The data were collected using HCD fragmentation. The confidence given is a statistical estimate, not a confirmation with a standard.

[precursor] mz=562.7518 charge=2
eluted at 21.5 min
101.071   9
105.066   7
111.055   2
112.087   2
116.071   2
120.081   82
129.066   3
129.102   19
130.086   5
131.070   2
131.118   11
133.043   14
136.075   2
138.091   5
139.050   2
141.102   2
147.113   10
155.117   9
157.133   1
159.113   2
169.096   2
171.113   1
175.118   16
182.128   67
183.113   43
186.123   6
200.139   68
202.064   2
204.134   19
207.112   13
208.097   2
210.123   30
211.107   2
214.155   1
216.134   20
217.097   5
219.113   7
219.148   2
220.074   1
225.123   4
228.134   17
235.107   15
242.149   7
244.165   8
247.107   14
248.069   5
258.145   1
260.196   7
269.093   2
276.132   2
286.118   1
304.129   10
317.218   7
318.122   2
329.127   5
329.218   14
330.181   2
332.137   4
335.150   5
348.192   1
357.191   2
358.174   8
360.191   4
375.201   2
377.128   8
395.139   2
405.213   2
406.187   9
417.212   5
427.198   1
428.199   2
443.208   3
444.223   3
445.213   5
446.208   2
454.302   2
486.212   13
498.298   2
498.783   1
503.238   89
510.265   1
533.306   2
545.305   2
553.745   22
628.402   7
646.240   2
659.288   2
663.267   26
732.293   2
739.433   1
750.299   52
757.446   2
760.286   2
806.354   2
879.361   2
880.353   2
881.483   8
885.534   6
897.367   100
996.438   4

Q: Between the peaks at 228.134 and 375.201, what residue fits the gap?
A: The step is 147.067; phenylalanine (F) has residue mass 147.068 and matches it.

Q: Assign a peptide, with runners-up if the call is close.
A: QVFSC(cam)PAC(cam)R, probability 99%

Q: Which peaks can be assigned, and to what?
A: 897.367 y7; 503.238 y4; 120.081 imm(F); 200.139 a2; 750.299 y6; 210.123 b2-H2O; 663.267 y5; 553.745 prec-H2O(2+); 228.134 b2; 175.118 y1; 235.107 internal-FS; 133.043 imm(C(cam)); 486.212 y4-NH3; 207.112 internal-FS-CO; 406.187 y3; 101.071 a1; 377.128 internal-FSC(cam)-H2O; 358.174 b3-NH3; 329.127 internal-C(cam)PA; 335.150 y2; 248.069 internal-SC(cam); 217.097 internal-FS-H2O; 332.137 y5(2+); 996.438 y8; 444.223 b4-H2O; 318.122 y2-NH3; 357.191 b3-H2O; 879.361 y7-H2O; 211.107 b2-NH3; 112.087 imm(R-NH3); 375.201 b3; 395.139 internal-FSC(cam); 169.096 internal-PA; 732.293 y6-H2O; 646.240 y5-NH3; 141.102 internal-PA-CO; 220.074 internal-SC(cam)-CO

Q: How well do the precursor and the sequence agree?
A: The m/z should be 562.7524 in theory, so the error is -1.1 ppm.